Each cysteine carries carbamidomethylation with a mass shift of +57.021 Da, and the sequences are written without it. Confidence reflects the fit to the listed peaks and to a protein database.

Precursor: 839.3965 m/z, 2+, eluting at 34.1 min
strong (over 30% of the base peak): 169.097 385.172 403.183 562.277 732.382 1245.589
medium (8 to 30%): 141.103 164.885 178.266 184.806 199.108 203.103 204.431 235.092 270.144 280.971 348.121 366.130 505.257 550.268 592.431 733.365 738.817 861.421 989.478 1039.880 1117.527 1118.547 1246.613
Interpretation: TTETGAQQEGIGGLCR - 99%
Mods: only the fixed ones | Calculated monoisotopic mass: 1676.7788 Da | Precursor mass error: -0.2 ppm | Share of listed intensity explained: 34% | Species: Homo sapiens | Precursor neutral mass: 1676.778 Da
Assigned peaks: 203.10 -> b2; 505.26 -> y4; 550.27 -> y10-H2O++; 562.28 -> y5; 732.38 -> y7; 861.42 -> y8; 989.48 -> y9; 1117.53 -> y10; 1245.59 -> y12

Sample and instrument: Derived from Homo sapiens. Sample details: strain: OSU-CLL; material: cells; treatment: alkyne-tagged analog 19; time: 2 h; extract: click-chemistry biotin azide streptavidin pull-down, tryptic digest. The protein sample was treated with trypsin for digestion. Data were collected with HCD fragmentation on Orbitrap Fusion Lumos.